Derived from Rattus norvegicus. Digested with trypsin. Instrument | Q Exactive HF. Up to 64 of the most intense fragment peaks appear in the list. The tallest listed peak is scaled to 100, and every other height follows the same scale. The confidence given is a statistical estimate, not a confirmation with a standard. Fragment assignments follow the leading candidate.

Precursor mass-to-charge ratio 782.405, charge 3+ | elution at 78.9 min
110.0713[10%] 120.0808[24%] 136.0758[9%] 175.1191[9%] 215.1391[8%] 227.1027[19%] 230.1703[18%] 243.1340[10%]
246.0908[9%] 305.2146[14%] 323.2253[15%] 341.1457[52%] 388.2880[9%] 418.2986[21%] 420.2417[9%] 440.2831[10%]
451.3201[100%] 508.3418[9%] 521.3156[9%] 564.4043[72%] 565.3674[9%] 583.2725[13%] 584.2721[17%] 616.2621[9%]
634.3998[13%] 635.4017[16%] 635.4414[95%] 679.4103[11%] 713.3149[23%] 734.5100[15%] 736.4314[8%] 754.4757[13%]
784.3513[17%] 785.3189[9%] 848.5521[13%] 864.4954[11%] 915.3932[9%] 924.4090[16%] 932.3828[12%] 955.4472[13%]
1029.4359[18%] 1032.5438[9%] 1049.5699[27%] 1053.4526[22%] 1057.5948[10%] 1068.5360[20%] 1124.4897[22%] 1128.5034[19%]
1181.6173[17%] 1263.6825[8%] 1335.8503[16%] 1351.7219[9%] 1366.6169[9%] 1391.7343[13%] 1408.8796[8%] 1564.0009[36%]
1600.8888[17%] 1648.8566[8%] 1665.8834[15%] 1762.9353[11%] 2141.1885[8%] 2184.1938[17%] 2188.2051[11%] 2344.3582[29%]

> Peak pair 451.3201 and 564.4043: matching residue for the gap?
That is a gap of 113.0842, so it matches leucine or isoleucine (L/I) (residue mass 113.0841).

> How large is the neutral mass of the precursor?
Evaluating 3 × (m/z − 1.00728) gives 2344.193 Da.

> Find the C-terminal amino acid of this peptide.
Lysine (K)

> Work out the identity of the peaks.
y1+ +K(tmtpro) = 451.3201, y2+ +L = 564.4043, y3+ +A = 635.4414, y4+ +V = 734.5100, y5+ +N = 848.5521, y12+ = 1665.8834, y13+ +P = 1762.9353, b2+ +LE = 243.1340, b5+ +PEN = 583.2725, b12+ = 1366.6169, y12-NH3+ = 1648.8566, a2+ = 215.1391, internal-PEN = 341.1457, internal-PPPYE = 584.2721, internal-PPYEE = 616.2621, internal-PPPYEE = 713.3149, Y immonium = 136.0758, tag ion = 305.2146

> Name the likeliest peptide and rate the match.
{"LEPENPPPYEEAMNVALK(tmtpro)": 0.99}

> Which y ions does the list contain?
y1, y2, y3, y4, y5, y12 and y13.

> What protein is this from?
Reticulon-4 (Rtn4, Q9JK11), residues 629 to 646.

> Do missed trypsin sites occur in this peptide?
No site was missed.